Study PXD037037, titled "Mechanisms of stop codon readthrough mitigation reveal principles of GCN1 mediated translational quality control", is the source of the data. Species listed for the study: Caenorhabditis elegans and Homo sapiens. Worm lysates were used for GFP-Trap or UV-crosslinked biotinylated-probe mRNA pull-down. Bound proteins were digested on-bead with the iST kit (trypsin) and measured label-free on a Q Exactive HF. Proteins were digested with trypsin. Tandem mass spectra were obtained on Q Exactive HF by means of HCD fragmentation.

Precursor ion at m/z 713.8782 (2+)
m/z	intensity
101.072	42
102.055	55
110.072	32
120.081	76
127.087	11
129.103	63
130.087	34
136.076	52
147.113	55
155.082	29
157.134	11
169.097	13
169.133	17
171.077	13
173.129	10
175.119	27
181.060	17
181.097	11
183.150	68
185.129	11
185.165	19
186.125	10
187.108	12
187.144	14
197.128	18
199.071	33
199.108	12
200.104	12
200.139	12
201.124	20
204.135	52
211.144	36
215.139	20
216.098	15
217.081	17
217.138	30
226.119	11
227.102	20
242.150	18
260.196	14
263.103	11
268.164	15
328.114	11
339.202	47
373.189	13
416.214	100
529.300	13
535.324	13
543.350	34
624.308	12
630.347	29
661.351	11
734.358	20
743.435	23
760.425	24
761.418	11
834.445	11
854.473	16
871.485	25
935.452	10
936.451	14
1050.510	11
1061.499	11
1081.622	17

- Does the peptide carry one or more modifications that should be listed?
  No.

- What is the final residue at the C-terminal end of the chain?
  Lysine (K).

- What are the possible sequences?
  ESEPIQITLPDGK
Conf.: very strong
Other candidates: none

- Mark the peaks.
  101.072 imm. Q, 102.055 a1, 129.103 y1-H2O, 130.087 y1-NH3, 147.113 y1, 186.125 y2-H2O, 187.108 y2-NH3, 199.071 b2-H2O, 204.135 y2, 217.081 b2, 328.114 b3-H2O, 339.202 int PIQ, 416.214 y4, 529.300 y5, 630.347 y6, 743.435 y7, 854.473 y8-NH3, 871.485 y8, 1081.622 y10